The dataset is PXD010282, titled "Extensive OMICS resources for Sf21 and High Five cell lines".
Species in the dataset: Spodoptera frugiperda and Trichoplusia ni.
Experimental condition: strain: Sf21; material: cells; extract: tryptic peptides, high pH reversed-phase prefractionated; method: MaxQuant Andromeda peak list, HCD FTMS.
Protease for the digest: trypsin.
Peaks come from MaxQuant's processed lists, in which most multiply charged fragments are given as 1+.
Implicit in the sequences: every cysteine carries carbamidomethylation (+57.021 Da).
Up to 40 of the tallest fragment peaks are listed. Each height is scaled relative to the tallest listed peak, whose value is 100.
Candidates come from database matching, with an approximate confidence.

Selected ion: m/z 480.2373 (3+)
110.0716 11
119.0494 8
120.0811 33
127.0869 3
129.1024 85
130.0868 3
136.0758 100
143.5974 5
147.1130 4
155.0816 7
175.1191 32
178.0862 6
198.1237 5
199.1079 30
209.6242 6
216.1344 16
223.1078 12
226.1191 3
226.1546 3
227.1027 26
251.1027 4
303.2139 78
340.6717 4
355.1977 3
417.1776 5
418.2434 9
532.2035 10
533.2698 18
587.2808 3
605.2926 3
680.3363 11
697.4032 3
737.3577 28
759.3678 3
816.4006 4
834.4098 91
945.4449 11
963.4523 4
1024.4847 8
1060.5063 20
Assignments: y1 +R 175.1191 | y2 +K 303.2139 | y3 +D 418.2434 | y3 2+ 209.6242 | y4 +D 533.2698 | y5 +F 680.3363 | y5 2+ 340.6717 | y6 +G 737.3577 | y7 +P 834.4098 | y8 +E 963.4523 | y9 +P 1060.5063 | b2 +YS 251.1027 | b5 +KPE 605.2926 | b7 +PG 759.3678 | y2-NH3 2+ 143.5974 | y7-H2O 816.4006 | y8-H2O 945.4449 | b5-H2O 587.2808 | a2 223.1078 | internal PG-CO 127.0869 | internal PG 155.0816 | internal SK-H2O 198.1237 | internal PE-CO 199.1079 | internal SK 216.1344 | internal KP 226.1546 | internal PE 227.1027 | internal KPE 355.1977 | internal PGFD 417.1776 | internal PGFDD 532.2035 | imm. F 120.0811 | imm. Y 136.0758
Peptide call: YSKPEPGFDDKR (99%)
Modifications: none | Theoretical neutral mass: 1437.6888 Da | Bonds covered: 10 of 11 | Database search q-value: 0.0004 | Observed mass: 1437.690 Da | Residues whose order the peaks leave open: Y1-S2